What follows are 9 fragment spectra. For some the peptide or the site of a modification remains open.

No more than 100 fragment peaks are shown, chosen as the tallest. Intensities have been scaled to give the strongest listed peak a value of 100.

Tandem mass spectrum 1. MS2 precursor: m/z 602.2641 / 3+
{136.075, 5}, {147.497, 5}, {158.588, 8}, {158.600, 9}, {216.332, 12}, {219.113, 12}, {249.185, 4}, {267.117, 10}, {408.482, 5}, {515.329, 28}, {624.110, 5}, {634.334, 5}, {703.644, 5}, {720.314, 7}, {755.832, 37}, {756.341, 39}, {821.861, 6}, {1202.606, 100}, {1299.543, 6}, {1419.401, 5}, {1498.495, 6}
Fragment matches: 136.08 [imm. Y], 267.12 [a2], 720.31 [y11++], 755.83 [y12++]
Peptide matches:
1) YMAC[+57.0215]TNEEC[+57.0215]KNTRK (prob. 60%)
Observed mass: 1803.770 Da

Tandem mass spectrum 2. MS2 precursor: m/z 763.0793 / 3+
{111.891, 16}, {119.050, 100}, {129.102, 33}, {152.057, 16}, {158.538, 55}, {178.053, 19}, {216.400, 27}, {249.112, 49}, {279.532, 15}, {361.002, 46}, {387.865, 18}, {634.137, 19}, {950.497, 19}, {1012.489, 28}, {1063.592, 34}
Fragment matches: 129.10 [y1-H2O], 950.50 [b8], 1012.49 [y9], 1063.59 [b9]
Peptide matches:
1) [-17.0265]-QRVLNNEIILVTC[+57.0215]GSAFKNK (prob. 60%)
Observed mass: 2286.216 Da

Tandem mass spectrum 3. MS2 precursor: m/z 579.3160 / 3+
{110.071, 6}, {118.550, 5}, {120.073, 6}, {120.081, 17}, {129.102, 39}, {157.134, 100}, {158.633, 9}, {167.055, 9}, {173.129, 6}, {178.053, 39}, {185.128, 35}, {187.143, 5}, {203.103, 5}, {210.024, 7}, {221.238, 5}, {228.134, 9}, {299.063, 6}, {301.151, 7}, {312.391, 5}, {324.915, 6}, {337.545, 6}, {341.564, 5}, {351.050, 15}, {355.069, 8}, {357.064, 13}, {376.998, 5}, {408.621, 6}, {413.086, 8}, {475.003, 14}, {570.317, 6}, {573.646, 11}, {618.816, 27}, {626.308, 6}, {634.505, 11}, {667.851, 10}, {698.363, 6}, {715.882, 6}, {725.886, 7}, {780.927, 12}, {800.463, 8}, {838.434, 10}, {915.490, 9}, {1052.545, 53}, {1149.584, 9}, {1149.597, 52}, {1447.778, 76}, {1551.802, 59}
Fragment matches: 110.07 [imm. H], 157.13 [a2], 185.13 [b2], 203.10 [internal-TT], 573.65 [prec-NH3+++], 618.82 [y11++], 725.89 [y13++], 800.46 [y7], 915.49 [y8], 1052.55 [y9], 1149.60 [y10], 1551.80 [y14]
Peptide matches:
1) ALTTISPHDAQELIAR (prob. 90%)
Explained intensity: 47%
Taxon: Escherichia coli
Observed mass: 1734.926 Da

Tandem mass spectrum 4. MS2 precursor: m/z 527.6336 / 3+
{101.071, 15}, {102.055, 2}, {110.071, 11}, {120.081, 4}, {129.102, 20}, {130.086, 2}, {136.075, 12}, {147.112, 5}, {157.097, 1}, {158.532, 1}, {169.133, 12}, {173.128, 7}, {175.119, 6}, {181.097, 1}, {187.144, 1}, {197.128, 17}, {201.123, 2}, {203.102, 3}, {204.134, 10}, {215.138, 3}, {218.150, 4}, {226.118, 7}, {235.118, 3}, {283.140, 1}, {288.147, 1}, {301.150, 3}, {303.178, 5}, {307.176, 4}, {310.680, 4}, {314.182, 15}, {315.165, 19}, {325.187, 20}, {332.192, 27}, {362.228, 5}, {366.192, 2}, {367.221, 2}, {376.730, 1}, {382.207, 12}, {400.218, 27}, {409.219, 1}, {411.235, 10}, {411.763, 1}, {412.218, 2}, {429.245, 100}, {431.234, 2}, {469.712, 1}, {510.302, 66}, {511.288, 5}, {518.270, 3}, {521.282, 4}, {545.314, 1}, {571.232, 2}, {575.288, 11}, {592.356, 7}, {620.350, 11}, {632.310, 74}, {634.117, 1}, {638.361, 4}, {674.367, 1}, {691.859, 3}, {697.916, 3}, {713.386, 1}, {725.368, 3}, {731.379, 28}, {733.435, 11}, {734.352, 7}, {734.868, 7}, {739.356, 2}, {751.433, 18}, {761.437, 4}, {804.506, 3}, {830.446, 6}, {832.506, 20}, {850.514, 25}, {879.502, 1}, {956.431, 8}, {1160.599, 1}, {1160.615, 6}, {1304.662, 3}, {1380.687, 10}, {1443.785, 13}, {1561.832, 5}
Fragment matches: 101.07 [imm. Q], 102.06 [a1], 175.12 [y1], 288.15 [y6++], 301.15 [internal-VGGS], 303.18 [y3], 310.68 [b6-H2O++], 366.19 [y8++], 367.22 [b7-H2O++], 431.23 [y4], 518.27 [y5], 521.28 [b5-H2O], 575.29 [y6], 620.35 [b6-H2O], 632.31 [y7], 638.36 [b6], 697.92 [y14++], 731.38 [y8], 733.44 [b7-H2O], 830.45 [y9], 832.51 [b8-H2O], 850.51 [b8]
Peptide matches:
1) EGPVRVLVVGGSQGAR (prob. 99%)
Explained intensity: 30%
Taxon: Escherichia coli
Observed mass: 1579.879 Da

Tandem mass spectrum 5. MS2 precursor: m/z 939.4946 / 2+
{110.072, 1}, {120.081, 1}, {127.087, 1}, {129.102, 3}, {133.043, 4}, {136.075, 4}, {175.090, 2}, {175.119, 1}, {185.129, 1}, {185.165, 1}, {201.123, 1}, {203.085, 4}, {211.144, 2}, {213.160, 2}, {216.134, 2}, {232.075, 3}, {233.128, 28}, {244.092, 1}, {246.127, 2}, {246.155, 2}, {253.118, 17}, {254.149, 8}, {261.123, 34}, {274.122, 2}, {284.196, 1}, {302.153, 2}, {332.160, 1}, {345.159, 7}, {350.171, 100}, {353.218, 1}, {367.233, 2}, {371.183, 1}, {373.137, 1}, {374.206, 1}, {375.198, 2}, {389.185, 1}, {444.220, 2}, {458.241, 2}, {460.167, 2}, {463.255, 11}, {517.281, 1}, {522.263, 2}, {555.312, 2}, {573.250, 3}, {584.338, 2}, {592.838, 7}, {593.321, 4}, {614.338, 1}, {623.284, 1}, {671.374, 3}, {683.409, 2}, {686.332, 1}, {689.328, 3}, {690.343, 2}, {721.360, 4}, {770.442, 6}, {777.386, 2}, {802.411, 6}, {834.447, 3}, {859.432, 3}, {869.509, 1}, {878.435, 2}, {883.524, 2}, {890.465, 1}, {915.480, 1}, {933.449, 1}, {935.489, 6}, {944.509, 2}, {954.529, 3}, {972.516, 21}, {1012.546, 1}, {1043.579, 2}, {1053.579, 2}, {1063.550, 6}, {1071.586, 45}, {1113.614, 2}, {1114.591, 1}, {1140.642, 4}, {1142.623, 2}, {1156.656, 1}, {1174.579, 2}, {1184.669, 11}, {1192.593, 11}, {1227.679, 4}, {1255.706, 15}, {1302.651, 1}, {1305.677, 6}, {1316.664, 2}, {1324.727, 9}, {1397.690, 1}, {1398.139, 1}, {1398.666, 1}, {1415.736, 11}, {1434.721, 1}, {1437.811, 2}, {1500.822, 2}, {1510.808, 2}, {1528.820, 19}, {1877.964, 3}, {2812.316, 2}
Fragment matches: 133.04 [imm. C(cam)], 136.08 [imm. Y], 175.09 [a2], 185.13 [internal-IA], 185.17 [internal-LV-CO], 203.09 [b2], 211.14 [internal-LP], 213.16 [internal-LV], 216.13 [internal-SK], 232.08 [internal-AC[+57.0215]], 233.13 [internal-PY-CO], 246.13 [internal-C[+57.0215]L-CO], 253.12 [y2], 261.12 [internal-PY], 274.12 [internal-C[+57.0215]L], 284.20 [internal-LGL], 302.15 [b3], 332.16 [y3-H2O], 345.16 [internal-IAC[+57.0215]], 350.17 [y3], 374.21 [internal-LPY], 389.19 [b4], 458.24 [internal-IAC[+57.0215]L], 463.26 [y4], 517.28 [b5], 592.84 [b12++], 623.28 [y5], 689.33 [b7], 802.41 [b8], 859.43 [b9], 972.52 [b10], 1053.58 [b11-H2O], 1071.59 [b11], 1184.67 [b12], 1255.71 [b13], 1415.74 [b14], 1500.82 [a15], 1510.81 [b15-H2O], 1528.82 [b15]
Peptide matches:
1) AMVSKGDLGLVIAC[+57.0215]LPYA (prob. 99%)
Explained intensity: 72%
Taxon: Escherichia coli
Observed mass: 1876.975 Da

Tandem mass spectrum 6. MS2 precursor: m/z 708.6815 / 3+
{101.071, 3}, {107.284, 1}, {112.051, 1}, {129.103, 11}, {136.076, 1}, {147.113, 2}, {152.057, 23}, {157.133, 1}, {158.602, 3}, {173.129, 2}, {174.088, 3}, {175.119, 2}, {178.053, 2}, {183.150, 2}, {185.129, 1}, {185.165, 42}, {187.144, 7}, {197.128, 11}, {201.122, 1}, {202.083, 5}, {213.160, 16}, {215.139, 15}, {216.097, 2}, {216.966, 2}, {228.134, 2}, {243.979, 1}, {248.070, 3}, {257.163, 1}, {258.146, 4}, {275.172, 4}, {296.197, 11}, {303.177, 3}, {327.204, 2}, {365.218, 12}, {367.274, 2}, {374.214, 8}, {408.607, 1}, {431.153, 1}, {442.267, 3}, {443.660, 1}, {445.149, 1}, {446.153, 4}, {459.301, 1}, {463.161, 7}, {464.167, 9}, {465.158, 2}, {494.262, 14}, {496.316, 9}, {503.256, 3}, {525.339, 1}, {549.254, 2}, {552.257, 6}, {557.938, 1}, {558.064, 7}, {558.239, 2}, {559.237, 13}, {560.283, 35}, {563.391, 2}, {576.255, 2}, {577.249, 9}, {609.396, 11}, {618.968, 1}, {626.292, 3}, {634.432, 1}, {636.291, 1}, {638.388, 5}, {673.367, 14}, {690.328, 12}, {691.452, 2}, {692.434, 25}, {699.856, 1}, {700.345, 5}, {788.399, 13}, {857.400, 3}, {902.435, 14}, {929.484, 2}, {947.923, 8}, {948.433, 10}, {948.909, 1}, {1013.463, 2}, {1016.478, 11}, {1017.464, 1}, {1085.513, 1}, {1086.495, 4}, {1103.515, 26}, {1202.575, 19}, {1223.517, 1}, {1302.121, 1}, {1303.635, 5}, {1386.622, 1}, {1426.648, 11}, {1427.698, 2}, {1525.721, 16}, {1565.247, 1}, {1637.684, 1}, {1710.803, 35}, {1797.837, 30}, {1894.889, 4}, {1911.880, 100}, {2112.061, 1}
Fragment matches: 101.07 [imm. Q], 129.10 [y1-H2O], 136.08 [imm. Y], 147.11 [y1], 185.17 [a2], 213.16 [b2], 257.16 [y2-H2O], 258.15 [y2-NH3], 275.17 [y2], 327.20 [b3], 947.92 [y16-NH3++], 948.43 [y16-NH3++ isotope], 1426.65 [y11], 1525.72 [y12], 1710.80 [y14], 1797.84 [y15], 1911.88 [y16]
Peptide matches:
1) VINSGQVC[+57.0215]NC[+57.0215]AERVYVQK (prob. 90%)
Explained intensity: 39%
Taxon: Escherichia coli
Observed mass: 2123.023 Da

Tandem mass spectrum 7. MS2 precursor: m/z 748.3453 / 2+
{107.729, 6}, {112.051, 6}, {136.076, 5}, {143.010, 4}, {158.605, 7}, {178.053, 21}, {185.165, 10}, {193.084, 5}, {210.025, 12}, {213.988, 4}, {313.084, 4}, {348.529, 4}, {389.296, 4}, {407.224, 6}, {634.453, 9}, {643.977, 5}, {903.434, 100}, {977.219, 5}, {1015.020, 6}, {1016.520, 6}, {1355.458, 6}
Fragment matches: 136.08 [imm. Y], 903.43 [y8], 1016.52 [y9]
Peptide matches:
1) YSNDLPQAEMTAR (prob. 60%)
Observed mass: 1494.676 Da

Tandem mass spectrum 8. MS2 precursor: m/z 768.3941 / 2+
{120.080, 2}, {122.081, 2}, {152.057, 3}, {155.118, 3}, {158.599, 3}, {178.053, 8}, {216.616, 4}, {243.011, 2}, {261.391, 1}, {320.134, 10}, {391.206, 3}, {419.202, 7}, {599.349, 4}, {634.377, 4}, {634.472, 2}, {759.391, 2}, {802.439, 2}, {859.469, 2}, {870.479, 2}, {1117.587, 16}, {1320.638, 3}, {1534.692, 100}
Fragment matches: 320.13 [b3], 391.21 [a4], 419.20 [b4], 599.35 [y6-NH3], 759.39 [prec-H2O++], 802.44 [y8], 1117.59 [y11]
Peptide matches:
1) [-17.0265]-QAHVSEVDAATGIVR (prob. 60%)
Observed mass: 1534.774 Da

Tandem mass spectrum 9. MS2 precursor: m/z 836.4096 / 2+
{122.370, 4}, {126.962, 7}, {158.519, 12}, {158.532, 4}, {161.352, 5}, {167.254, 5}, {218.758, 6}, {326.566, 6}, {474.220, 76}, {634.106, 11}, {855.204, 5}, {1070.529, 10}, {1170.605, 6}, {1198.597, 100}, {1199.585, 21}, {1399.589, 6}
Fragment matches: 474.22 [y5], 1070.53 [b10], 1170.61 [a11], 1198.60 [b11]
Peptide matches:
1) VLAARENAMNQPGTEA (prob. 60%)
Observed mass: 1670.805 Da

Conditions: Sample source (organism): Escherichia coli. The study asks which proteins localize E. coli mRNAs to the cell poles. Polar transcripts tagged with MS2 binding sites, or an untagged binding-site control, were expressed in a minicell-producing strain. Proteins bound to MS2-GFP were pulled down from purified minicells with anti-GFP and identified by LC-MS/MS. The digest was prepared with trypsin. Acquired on Q Exactive Plus. Processing: isotope clusters collapsed and converted to charge 1; other peaks left as measured.